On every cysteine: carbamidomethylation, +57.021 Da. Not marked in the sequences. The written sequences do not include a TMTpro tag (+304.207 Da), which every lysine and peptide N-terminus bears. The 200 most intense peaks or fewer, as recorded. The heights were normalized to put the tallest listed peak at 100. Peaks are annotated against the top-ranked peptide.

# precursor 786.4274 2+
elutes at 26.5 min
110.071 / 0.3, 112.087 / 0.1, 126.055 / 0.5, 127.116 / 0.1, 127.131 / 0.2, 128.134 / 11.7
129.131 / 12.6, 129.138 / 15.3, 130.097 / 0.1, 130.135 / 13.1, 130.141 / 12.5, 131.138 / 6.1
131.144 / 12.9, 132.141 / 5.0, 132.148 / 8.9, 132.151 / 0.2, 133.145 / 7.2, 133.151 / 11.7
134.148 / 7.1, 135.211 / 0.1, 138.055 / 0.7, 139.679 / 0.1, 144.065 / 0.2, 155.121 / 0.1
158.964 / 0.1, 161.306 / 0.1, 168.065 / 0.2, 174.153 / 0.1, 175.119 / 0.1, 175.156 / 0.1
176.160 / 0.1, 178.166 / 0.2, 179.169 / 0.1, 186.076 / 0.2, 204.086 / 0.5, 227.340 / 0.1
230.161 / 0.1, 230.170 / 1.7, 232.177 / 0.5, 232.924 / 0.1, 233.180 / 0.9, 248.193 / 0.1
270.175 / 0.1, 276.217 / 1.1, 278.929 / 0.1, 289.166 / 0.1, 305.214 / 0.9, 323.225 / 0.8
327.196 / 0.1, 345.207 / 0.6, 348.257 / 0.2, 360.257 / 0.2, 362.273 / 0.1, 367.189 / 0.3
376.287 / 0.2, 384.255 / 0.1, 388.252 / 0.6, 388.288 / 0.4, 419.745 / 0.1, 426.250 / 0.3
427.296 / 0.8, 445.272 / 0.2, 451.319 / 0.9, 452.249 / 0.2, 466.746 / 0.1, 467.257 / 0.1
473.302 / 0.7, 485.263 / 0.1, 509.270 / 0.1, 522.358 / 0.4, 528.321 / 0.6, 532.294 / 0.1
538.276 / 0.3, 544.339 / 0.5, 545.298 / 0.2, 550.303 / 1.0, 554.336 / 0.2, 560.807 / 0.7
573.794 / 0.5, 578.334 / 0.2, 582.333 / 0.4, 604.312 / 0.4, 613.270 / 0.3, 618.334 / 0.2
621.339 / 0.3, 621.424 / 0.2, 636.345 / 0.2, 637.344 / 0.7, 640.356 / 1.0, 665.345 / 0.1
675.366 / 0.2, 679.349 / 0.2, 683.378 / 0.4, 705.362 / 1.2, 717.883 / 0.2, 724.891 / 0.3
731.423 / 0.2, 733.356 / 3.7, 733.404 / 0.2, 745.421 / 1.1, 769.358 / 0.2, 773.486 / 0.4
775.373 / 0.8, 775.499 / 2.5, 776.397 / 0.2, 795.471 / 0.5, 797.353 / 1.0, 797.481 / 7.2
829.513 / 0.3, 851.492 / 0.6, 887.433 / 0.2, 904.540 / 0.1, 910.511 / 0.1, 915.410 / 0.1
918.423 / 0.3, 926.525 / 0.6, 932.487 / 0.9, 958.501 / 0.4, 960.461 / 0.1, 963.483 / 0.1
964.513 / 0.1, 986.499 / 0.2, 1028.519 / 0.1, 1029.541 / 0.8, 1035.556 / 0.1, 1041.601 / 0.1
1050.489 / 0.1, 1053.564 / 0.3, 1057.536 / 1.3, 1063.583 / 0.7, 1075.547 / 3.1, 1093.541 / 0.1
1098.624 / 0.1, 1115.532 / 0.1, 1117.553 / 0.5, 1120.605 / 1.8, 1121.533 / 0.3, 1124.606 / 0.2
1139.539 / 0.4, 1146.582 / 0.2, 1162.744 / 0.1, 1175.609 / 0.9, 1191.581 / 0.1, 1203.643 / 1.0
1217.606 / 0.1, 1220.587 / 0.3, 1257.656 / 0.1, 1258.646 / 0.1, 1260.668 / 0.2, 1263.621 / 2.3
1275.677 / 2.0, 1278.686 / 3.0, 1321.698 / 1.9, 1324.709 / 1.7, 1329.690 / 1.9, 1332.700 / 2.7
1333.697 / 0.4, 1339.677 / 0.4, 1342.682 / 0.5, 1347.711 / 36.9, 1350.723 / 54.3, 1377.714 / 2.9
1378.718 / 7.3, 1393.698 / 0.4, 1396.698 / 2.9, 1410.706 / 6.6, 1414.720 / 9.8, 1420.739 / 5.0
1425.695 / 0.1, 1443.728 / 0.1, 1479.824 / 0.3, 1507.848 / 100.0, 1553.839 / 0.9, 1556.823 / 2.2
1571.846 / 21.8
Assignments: p+ at 1571.85, reporter ion at 129.14, reporter ion at 130.14, reporter ion at 131.14, reporter ion at 129.13, reporter ion at 130.14, reporter ion at 128.13, reporter ion at 133.15, reporter ion at 132.15, reporter ion at 133.15, reporter ion at 134.15, reporter ion at 131.14, reporter ion at 132.14, b4-CH4SO+ at 733.36, y5+ at 775.50, y8+ at 1120.61, b8-CH4SO+ at 1057.54, b4+ at 797.35, whole tag at 305.21, y1+ at 451.32, y8++ at 560.81, y7+ at 1063.58, y5++ at 388.25, y6+ at 926.53, b3-CH4SO+ at 582.33, y2+ at 522.36, immonium H at 110.07, b8+ at 1121.53, a4+ at 769.36, b1+ at 452.25, b7-CH4SO+ at 986.50, b6-CH4SO+ at 887.43, b2-CH4SO+ at 445.27, reporter ion at 132.15, a3+ at 618.33, reporter ion at 127.13, y3+ at 621.42, y7++ at 532.29, a8+ at 1093.54, b7+ at 1050.49, b2+ at 509.27
Proposed sequence: M[Oxidation]GHEPGVAK with a sodium ion in place of a proton (+21.982 Da) (unlocalised)
Probability correct: 0.40
Measured neutral mass: 1570.840 Da

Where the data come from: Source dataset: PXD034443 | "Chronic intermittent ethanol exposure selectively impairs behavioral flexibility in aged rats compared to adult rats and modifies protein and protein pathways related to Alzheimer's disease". In terms of species, the sample is from Rattus norvegicus. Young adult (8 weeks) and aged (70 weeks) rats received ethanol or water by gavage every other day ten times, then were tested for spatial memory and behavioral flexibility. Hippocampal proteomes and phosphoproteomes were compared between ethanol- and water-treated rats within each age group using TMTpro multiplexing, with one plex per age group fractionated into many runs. Experimental condition: material: hippocampus; time: aged (70 weeks old at start); tmt mix: ethanol gavage and water gavage rats; fraction: 23. The sample was digested using trypsin. The instrument was Q Exactive HF.